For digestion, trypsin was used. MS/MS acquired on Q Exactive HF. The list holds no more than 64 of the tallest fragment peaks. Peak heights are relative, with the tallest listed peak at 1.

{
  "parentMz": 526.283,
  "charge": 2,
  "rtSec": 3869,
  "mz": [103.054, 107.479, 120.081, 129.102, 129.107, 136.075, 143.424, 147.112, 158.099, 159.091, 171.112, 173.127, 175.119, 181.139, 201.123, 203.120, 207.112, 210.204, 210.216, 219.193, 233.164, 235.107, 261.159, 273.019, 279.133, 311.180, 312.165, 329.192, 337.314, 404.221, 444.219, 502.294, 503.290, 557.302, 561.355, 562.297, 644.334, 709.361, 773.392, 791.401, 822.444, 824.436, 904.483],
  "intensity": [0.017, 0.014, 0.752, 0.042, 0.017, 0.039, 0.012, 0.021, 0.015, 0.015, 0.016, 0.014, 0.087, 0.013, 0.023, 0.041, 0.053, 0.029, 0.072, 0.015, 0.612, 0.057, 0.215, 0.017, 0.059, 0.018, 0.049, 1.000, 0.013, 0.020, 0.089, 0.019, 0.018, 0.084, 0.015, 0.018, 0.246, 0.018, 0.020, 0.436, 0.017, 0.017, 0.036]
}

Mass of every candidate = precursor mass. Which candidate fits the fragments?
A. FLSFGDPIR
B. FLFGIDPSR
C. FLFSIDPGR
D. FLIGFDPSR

Answer C: FLFSIDPGR. b and y ions matched: 5 for A, 5 for B, 8 for C and 4 for D.

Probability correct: 99%
Fragment matches: 329.192 -> y3; 120.081 -> immonium F; 233.164 -> a2; 791.401 -> y7; 644.334 -> y6; 261.159 -> b2; 444.219 -> y4; 175.119 -> y1; 557.302 -> y5; 235.107 -> FS internal; 207.112 -> FS-CO internal; 312.165 -> y3-NH3; 904.483 -> y8; 201.123 -> SI internal; 773.392 -> y7-H2O; 311.180 -> y3-H2O; 173.127 -> SI-CO internal